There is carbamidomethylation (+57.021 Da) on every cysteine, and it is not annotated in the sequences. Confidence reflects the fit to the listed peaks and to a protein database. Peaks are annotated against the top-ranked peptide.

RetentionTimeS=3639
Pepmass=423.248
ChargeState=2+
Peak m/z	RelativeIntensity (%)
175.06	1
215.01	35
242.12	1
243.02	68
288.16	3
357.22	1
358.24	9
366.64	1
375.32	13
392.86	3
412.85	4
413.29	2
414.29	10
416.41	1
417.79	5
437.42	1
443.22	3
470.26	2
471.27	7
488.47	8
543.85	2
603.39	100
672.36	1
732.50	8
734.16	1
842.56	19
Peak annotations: {"y2": 288.16, "y3": 375.32, "y4": 488.47, "y5": 603.39, "y6": 732.50, "b2": 243.02, "b3": 358.24, "b4": 471.27, "a2": 215.01, "a4": 443.22, "precursor-H2O²⁺": 414.29}
Best candidate: IEDLSLR - almost certain, 99%
Chemical formula: C36H64N10O13
Calculated monoisotopic mass: 844.4654 Da
Cleavages seen: 5 of 6
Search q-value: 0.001
Protein match: Pyruvate carboxylase subunit B, PycB-like (dnm_059070, A0A975GQF6)
Location: 27-33
Organism: Desulfonema magnum

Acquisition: Taxonomy: Desulfonema magnum str. Montpellier. Proteins were subjected to digestion with trypsin. The instrument was Bruker Daltonics amaZon series. Low-resolution MS/MS; allow 0.5 m/z on fragment masses.